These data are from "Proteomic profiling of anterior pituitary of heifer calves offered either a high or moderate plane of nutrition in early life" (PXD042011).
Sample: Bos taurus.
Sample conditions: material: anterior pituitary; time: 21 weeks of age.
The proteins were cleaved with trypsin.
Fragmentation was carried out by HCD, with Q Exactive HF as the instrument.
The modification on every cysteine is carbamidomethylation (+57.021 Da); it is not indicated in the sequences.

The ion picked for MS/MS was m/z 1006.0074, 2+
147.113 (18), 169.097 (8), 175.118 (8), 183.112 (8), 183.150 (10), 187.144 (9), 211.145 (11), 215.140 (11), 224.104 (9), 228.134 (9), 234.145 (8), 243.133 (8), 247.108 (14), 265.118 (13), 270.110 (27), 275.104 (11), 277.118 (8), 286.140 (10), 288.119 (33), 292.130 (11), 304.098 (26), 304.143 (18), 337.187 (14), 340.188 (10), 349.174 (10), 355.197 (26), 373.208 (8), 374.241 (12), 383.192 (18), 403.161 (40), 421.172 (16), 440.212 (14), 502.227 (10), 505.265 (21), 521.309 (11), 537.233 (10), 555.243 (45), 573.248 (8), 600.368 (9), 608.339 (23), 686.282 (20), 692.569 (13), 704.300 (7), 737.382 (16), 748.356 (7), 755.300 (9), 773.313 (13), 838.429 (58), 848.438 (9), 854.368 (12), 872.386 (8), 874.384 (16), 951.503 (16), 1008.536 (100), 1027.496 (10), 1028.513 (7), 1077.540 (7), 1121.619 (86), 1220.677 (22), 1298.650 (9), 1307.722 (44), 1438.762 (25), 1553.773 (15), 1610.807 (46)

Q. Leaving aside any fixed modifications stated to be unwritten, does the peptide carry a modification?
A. Negative.

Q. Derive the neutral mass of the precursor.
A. 2010.000 Da [(m/z − 1.00728) × 2].

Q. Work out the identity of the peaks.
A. y1 +K = 147.113; y3 +QV = 374.241; y4 +F = 521.309; y5 +S = 608.339; y6 +E = 737.382; y7 +T = 838.429; y8 +I = 951.503; y9 +G = 1008.536; y10 +L = 1121.619; y11 +V = 1220.677; y12 +S = 1307.722; y13 +M = 1438.762; y14 +D = 1553.773; y15 +G = 1610.807; b3 +EGT = 288.119; b6 +IGD = 573.248; b3-H2O = 270.110; b4-H2O = 383.192; b5-H2O = 440.212; b6-H2O = 555.243; b7-H2O = 686.282; b8-H2O = 773.313; b9-H2O = 872.386; internal TI-CO = 187.144; internal TI = 215.140; internal QV = 228.134; internal IGD = 286.140; internal GDM = 304.098

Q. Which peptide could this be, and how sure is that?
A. EGTIGDMSVLGITESFQVK - 0.99

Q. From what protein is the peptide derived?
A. T-complex protein 1 subunit beta (CCT2, Q3ZBH0), residues 482 to 500.

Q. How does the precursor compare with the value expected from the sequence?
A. Theoretical m/z 1006.0063; mass error +1.1 ppm.